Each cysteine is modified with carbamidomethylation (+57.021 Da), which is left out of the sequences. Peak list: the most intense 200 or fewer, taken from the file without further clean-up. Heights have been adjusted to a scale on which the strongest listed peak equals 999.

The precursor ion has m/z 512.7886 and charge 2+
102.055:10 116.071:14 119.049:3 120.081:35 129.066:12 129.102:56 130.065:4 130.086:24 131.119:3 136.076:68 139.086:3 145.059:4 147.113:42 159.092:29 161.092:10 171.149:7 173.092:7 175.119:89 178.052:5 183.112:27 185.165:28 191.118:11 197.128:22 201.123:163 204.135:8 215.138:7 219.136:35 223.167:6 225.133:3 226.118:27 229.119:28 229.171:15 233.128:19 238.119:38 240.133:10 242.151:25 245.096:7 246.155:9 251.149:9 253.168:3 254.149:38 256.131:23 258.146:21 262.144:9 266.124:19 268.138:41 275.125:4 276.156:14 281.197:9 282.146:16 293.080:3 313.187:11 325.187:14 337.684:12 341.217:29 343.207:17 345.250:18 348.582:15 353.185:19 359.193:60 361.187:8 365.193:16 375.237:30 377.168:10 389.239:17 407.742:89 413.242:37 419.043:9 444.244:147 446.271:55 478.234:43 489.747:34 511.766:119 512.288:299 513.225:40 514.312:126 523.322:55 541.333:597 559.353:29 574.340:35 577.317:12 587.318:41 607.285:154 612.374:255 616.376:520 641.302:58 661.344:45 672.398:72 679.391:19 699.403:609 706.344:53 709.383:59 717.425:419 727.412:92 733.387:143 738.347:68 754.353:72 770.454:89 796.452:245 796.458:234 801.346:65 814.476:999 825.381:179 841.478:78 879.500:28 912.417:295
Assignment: DLPSAPPSLK (confidence 0.98)
Modified residues: none; Monoisotopic mass: 1023.5601 Da; Error: +2.5 ppm; Share of listed intensity explained: 28%; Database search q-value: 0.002; Measured neutral mass: 1023.563 Da
Peak labels: {"129.10": "y1-H2O", "130.09": "y1-NH3", "147.11": "y1", "201.12": "a2", "229.12": "b2", "238.12": "PSA-H2O internal", "256.13": "PSA internal", "282.15": "PPS internal", "353.19": "PSAP internal", "446.27": "y9-H2O^2+", "523.32": "y5-H2O", "541.33": "y5", "612.37": "y6", "699.40": "y7", "796.46": "y8"}

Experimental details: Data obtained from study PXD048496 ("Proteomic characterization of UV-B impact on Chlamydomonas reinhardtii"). This sample is of Chlamydomonas reinhardtii origin. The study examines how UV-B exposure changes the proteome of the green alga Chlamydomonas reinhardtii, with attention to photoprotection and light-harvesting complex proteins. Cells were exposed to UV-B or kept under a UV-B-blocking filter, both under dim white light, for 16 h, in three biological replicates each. The sample: material: cells, membrane-enriched pellet; treatment: control (UV-B blocked); time: 16 h; medium: High Salt Medium. Proteolysis was carried out with trypsin. The experiment used Q Exactive HF as its mass spectrometer.